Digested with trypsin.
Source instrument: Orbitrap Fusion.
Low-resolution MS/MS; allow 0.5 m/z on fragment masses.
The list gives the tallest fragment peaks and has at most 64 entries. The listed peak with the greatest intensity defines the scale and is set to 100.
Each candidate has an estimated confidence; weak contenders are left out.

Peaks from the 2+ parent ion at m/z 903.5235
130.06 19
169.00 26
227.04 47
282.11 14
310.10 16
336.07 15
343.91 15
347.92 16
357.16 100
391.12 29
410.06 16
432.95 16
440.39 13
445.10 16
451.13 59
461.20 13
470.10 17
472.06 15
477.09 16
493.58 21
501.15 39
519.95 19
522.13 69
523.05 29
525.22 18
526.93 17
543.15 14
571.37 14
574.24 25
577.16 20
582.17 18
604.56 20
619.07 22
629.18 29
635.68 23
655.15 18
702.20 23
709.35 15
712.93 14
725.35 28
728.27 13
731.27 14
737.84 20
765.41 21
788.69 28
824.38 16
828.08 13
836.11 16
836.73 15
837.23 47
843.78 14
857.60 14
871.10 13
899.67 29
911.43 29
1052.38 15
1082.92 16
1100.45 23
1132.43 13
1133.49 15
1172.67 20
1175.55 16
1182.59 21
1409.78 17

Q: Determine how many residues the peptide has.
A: Residue count: 16.

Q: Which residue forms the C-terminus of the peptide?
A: That is lysine (K).

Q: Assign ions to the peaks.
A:
357.16	y3 +PIK
470.10	y4 +I
824.38	y7 +LIQ
1100.45	y9 +FE
451.13	b4
522.13	b5 +A
130.06	y1-NH3
336.07	b3-H2O
523.05	b5 isotope

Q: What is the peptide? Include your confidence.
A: {"(-17.03)-QIEPAIAFELIQIPIK": "98%"}

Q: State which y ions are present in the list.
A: y3, y4, y7 and y9.

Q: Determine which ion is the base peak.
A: m/z 357.16 is due to y3, that is, the last 3 residues (PIK), charge 1+.